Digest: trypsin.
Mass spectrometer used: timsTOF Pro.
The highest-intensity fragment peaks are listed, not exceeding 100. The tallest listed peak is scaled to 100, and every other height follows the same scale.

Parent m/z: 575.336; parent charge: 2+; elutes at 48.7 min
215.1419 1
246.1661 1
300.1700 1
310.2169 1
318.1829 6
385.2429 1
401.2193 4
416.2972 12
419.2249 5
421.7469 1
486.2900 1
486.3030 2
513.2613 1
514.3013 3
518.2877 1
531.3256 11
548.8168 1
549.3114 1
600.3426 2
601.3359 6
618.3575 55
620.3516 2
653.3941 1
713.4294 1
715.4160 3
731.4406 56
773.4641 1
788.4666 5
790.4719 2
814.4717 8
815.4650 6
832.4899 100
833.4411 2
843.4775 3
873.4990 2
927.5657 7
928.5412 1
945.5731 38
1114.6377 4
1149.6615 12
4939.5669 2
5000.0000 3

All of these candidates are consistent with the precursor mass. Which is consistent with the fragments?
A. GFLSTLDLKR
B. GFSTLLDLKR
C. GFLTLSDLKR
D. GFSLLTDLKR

C
b and y ions with a match: 5 for A, 3 for B, 8 for C and 4 for D.

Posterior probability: 0.99
Peak assignments: b3-H2O = 300.1700, b3 = 318.1829, b4-H2O = 401.2193, y3 = 416.2972, b4 = 419.2249, b5-H2O = 514.3013, y4 = 531.3256, y5-H2O = 600.3426, b6-H2O = 601.3359, y5 = 618.3575, y6-H2O = 713.4294, y6 = 731.4406, y7-H2O = 814.4717, y7-NH3 = 815.4650, y7 = 832.4899, y8-H2O = 927.5657, y8-NH3 = 928.5412, y8 = 945.5731, p = 1149.6615